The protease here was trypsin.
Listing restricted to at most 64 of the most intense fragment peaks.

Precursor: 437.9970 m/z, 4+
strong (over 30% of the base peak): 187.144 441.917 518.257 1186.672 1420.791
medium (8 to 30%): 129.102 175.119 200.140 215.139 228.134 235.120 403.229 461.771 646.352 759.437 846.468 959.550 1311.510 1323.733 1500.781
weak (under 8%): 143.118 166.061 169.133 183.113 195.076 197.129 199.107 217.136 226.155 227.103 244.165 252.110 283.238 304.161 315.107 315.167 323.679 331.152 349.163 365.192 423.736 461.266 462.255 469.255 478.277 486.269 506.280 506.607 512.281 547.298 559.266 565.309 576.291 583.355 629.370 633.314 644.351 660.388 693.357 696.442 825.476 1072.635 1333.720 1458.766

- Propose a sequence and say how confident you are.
  TINPHNILSLKDVER (0.99)

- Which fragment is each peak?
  {"a2": 187.144, "y4": 518.257, "y12": 1420.791, "y10": 1186.672, "y11+++": 441.917, "y11": 1323.733, "y5": 646.352, "y7": 846.468, "y8": 959.550, "y3": 403.229, "b2": 215.139, "y1": 175.119, "internal PH": 235.120, "y6": 759.437, "internal IN-CO": 200.140, "internal IN": 228.134, "internal HN": 252.110, "y9": 1072.635, "y5++": 323.679, "internal HNI": 365.192, "internal NPH": 349.163, "b2-H2O": 197.129, "internal HNIL": 478.277, "y5-NH3++": 315.167, "y7++": 423.736, "y2": 304.161, "y13+++": 512.281}

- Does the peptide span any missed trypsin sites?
  The missed-cleavage count is 1, with no cut after K11.

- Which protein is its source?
  Amidase domain-containing protein (SMACR_00502, A0A8S9A442), residues 388 to 402.

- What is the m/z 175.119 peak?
  m/z 175.119 is due to y1, that is, the last residue (R), charge 1+.

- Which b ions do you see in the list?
  b2.